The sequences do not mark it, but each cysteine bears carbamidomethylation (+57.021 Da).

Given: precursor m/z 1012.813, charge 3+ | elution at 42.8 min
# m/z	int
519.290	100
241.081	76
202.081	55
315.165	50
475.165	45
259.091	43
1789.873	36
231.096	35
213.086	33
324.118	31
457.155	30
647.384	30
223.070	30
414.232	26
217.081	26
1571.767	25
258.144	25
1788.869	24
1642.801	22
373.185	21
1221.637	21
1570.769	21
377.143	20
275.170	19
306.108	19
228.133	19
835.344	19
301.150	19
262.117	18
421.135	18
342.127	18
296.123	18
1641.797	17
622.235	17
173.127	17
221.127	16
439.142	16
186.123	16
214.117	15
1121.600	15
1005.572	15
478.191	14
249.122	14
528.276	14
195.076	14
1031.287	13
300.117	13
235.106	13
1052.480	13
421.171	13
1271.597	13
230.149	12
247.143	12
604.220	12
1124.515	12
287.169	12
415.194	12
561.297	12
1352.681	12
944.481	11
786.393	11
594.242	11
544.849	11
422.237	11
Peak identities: 275.170 -> y2, 422.237 -> y3, 519.290 -> y4, 647.384 -> y5, 1005.572 -> y8, 1221.637 -> y10, 1570.769 -> y13, 1641.797 -> y14, 1788.869 -> y15, 944.481 -> y16^2+, 259.091 -> b2, 475.165 -> b4, 622.235 -> b5, 835.344 -> b7, 258.144 -> y2-17, 241.081 -> b2-18, 342.127 -> b3-18, 457.155 -> b4-18, 604.220 -> b5-18, 231.096 -> a2, 594.242 -> a5, 186.123 -> int. NV-28, 202.081 -> int. SN, 214.117 -> int. NV, 217.081 -> int. TD, 221.127 -> int. FT-28, 228.133 -> int. NI, 230.149 -> int. TK, 247.143 -> int. VF, 249.122 -> int. FT, 262.117 -> int. FN, 301.150 -> int. NVS, 315.165 -> int. SNI, 373.185 -> int. PFQ, 377.143 -> int. DFN, 414.232 -> int. VSNI, 415.194 -> int. NVSN, 421.171 -> int. FASD, 478.191 -> int. TDFN, 1571.767 -> y13 isotope, 1642.801 -> y14 isotope, 1789.873 -> y15 isotope
Top hit: [Acetyl]-DTTDFNVSNIVFASDFTDETKKPFQK
Reliability: 90%
Calculated monoisotopic mass: 3035.4400 Da; Source protein: UspA domain protein (Fjoh_1627, A5FJF6); Position in protein: 143-168; Organism: Flavobacterium johnsoniae; Residues the ladder does not order: D1-T2, T3-D4, N6-V7, S8-I10, S14-F16, T17-D18, E19-K21, Q25-K26

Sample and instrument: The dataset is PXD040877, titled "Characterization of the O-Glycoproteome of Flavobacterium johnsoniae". Sample source (organism): Flavobacterium johnsoniae UW101. Sample details: strain: UW101; material: soluble fraction; extract: SDS-PAGE gel bands, trypsin digest. Proteins were subjected to digestion with trypsin. Acquisition instrument: Orbitrap Fusion Lumos.